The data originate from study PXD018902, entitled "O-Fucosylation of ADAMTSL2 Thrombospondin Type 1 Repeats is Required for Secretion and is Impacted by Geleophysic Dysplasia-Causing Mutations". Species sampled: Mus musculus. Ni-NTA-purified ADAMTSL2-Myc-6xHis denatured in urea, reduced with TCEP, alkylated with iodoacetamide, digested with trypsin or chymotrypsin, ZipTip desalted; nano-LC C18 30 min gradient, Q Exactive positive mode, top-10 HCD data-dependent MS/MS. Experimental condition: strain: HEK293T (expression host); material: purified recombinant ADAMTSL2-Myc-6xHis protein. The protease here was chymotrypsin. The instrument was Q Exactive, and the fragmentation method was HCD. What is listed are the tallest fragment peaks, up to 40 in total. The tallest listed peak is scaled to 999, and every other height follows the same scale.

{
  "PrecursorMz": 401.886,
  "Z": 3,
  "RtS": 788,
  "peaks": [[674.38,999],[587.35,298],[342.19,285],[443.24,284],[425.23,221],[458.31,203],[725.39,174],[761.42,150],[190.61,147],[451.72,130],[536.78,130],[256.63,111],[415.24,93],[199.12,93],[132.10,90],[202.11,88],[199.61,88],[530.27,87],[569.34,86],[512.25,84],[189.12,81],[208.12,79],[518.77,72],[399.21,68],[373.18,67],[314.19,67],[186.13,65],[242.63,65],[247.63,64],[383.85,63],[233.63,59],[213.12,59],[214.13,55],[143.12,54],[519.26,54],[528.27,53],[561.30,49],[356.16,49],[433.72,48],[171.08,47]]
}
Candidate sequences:
1) (+57.02)-RQTSSERLGL	good, 90%
Modifications: carbamidomethylation on the N-terminus; Molecular formula: C48H86N18O18; Backbone bonds with an ion: 9 of 9; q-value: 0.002; Protein: ADAMTS-like protein 2 (Adamtsl2, Q7TSK7); Taxon: Mus musculus; Observed mass: 1202.636 Da; Residues whose order the peaks leave open: none
Annotation:
* 132.10 = y1
* 186.13 = a1
* 189.12 = y2
* 213.12 = b3-H2O²⁺
* 214.13 = b1
* 256.63 = b4-H2O²⁺
* 314.19 = a2
* 342.19 = b2
* 373.18 = int(SER)
* 415.24 = a3
* 425.23 = b3-H2O
* 443.24 = b3
* 451.72 = b7²⁺
* 458.31 = y4
* 512.25 = b4-H2O
* 530.27 = b4
* 536.78 = b9²⁺
* 569.34 = y5-H2O
* 587.35 = y5
* 674.38 = y6
* 761.42 = y7